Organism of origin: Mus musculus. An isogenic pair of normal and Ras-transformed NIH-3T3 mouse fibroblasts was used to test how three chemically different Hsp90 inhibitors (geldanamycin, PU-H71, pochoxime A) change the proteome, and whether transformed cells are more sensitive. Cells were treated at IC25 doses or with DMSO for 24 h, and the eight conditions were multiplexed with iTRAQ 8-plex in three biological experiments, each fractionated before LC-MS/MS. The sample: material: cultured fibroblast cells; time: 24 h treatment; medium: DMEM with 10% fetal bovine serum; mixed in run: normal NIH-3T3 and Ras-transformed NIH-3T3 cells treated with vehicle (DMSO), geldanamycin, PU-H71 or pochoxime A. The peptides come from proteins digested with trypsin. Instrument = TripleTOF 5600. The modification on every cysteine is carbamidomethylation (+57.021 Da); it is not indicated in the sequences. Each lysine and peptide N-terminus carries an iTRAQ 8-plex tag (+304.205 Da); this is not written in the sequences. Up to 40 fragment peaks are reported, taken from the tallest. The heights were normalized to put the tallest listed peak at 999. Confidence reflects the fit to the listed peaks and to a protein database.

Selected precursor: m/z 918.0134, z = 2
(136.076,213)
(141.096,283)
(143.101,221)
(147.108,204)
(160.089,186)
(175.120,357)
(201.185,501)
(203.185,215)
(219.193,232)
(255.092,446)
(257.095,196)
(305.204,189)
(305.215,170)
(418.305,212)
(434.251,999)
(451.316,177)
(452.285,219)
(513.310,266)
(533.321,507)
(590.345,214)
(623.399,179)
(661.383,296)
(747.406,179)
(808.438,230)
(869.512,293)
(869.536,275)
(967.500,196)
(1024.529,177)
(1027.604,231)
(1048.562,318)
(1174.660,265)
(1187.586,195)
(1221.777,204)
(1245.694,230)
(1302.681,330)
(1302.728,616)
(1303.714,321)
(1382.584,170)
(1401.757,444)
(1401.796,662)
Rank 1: EVGAFGTPVINLGTR [99%]
Modified residues: only the fixed ones
Molecular formula: C75[13C]7H135N22[15N]O24
Theoretical neutral mass: 1834.0256 Da
Precursor error: -7.2 ppm
Intensity explained: 43%
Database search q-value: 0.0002
Protein's organism: Mus musculus
Precursor neutral mass: 1834.012 Da
Order not shown by the fragments: G6-T7, P8-T14
Marked peaks: 175.12 (y(1)), 305.22 (cleaved tag), 434.25 (b(1)), 533.32 (b(2)), 590.35 (b(3)), 661.38 (b(4)), 808.44 (b(5)), 869.51 (y(8)), 1027.60 (y(10)), 1174.66 (y(11)), 1245.69 (y(12)), 1302.73 (y(13)), 1401.80 (y(14))